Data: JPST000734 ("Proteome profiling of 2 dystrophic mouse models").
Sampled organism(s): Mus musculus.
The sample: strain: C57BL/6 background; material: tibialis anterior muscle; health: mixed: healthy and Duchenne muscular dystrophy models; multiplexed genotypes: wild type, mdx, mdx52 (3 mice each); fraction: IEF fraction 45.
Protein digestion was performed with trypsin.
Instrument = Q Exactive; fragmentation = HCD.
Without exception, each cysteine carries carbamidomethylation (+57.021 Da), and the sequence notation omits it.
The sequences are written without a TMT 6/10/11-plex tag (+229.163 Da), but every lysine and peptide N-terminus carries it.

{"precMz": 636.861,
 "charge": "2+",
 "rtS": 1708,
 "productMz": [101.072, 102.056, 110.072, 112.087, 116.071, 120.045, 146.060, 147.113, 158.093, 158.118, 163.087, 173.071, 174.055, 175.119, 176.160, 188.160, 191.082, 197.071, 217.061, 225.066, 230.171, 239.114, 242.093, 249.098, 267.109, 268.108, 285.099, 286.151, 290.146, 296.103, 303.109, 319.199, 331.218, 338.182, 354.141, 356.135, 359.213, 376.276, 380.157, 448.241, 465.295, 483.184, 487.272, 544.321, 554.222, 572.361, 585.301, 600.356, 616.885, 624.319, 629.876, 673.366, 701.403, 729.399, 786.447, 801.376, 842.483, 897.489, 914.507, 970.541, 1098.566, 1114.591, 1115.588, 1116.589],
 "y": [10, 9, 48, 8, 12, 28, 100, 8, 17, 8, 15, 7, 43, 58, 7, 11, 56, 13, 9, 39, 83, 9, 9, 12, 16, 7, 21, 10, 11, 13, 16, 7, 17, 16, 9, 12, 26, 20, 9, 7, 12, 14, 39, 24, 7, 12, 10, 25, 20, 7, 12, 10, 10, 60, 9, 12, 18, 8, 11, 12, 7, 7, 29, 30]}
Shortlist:
* EQLELQQR (high)
Chemical formula: C51[13C]4H94N15[15N]O18
Calculated monoisotopic mass: 1271.7037 Da
Cleavages seen: 7 of 7
From protein: Mitotic spindle assembly checkpoint protein MAD1 (Mad1l1, Q9WTX8)
Protein's organism: Mus musculus
Order not fixed by the main ion series: none
Explained peaks: 175.119 (y1+), 544.321 (y4+), 673.366 (y5+), 786.447 (y6+), 914.507 (y7+), 359.213 (b1+), 487.272 (b2+), 600.356 (b3+), 729.399 (b4+), 842.483 (b5+), 970.541 (b6+), 158.093 (y1-NH3+), 286.151 (y2-NH3+), 331.218 (a1+), 572.361 (a3+), 701.403 (a4+), 101.072 (immonium Q), 102.056 (immonium E), 112.087 (immonium R-NH3), 230.171 (intact tag)